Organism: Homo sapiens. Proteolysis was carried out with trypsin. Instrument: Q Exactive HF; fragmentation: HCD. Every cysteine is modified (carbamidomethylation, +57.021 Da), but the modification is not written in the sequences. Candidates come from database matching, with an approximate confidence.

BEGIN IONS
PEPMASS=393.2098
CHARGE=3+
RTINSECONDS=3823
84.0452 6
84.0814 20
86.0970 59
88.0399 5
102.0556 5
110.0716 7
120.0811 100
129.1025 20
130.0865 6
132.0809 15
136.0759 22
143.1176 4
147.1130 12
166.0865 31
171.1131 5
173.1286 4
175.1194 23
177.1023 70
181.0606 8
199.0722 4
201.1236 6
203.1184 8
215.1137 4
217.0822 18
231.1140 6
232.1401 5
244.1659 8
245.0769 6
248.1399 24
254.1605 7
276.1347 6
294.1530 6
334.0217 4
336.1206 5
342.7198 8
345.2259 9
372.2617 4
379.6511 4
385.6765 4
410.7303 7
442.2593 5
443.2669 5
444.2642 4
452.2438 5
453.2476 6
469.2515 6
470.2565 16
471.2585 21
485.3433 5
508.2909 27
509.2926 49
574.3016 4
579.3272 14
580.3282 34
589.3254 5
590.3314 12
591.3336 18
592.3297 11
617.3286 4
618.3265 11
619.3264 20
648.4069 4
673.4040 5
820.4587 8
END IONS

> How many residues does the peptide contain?
The peptide has 10 residues.

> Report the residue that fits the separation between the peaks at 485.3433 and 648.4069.
Peak-to-peak difference 163.0636; matches tyrosine (Y), residue mass 163.0633.

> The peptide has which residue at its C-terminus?
K (lysine).

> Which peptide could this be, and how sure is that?
- DELGDYLKPK, probability 0.99

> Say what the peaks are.
86.10: imm L/I | 136.08: imm Y | 129.10: y1-H2O | 84.08: imm K-NH3 | 217.08: a2 | 147.11: y1 | 244.17: y2 | 820.46: y7 | 410.73: y7²⁺ | 245.08: b2 | 84.05: imm E-H2O | 130.09: y1-NH3 | 88.04: a1 | 102.06: imm E | 485.34: y4 | 372.26: y3 | 648.41: y5

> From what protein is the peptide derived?
Large ribosomal subunit protein mL46 (MRPL46, Q9H2W6), residues 258 to 267.